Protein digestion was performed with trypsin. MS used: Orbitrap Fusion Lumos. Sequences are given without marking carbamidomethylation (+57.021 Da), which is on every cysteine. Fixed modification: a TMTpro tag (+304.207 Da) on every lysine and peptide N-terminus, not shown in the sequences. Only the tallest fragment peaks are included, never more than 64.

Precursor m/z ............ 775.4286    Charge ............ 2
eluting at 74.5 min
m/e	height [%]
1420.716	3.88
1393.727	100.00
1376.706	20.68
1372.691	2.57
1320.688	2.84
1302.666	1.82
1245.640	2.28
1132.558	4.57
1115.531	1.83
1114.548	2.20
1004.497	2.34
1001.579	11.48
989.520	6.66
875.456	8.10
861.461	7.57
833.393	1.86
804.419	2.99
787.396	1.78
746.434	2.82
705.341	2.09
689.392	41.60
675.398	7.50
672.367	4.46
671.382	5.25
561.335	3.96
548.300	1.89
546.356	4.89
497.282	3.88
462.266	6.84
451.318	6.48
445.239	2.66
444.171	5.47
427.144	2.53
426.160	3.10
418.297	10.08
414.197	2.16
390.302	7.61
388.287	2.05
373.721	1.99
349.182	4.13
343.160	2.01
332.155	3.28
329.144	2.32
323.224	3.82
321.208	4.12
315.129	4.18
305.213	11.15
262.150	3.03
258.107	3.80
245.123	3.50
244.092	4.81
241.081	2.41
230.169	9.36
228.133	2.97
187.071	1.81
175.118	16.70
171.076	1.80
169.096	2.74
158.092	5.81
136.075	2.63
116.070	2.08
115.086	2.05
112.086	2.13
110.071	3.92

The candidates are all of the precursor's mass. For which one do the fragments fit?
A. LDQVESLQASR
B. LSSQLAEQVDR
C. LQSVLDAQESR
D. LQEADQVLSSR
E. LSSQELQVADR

D, that is, LQEADQVLSSR.

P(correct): 0.99
Identified fragments: R-NH3 immonium (112.086) | y(1)-NH3 (158.092) | y(1) (175.118) | internal AD (187.071) | internal QV (228.133) | internal DQ (244.092) | y(2)-NH3 (245.123) | internal QE (258.107) | y(2) (262.150) | intact tag (305.213) | internal ADQ (315.129) | internal QEA (329.144) | y(3)-NH3 (332.155) | internal DQV (343.160) | y(3) (349.182) | a(1) (390.302) | internal ADQV (414.197) | b(1) (418.297) | internal QEAD (444.171) | y(4)-NH3 (445.239) | y(4) (462.266) | b(2) (546.356) | y(5) (561.335) | y(6)-H2O (671.382) | y(6)-NH3 (672.367) | b(3) (675.398) | y(6) (689.392) | b(4) (746.434) | y(7)-NH3 (787.396) | y(7) (804.419) | b(5) (861.461) | y(8) (875.456) | b(6) (989.520) | y(9) (1004.497) | y(10)-H2O (1114.548) | y(10)-NH3 (1115.531) | y(10) (1132.558)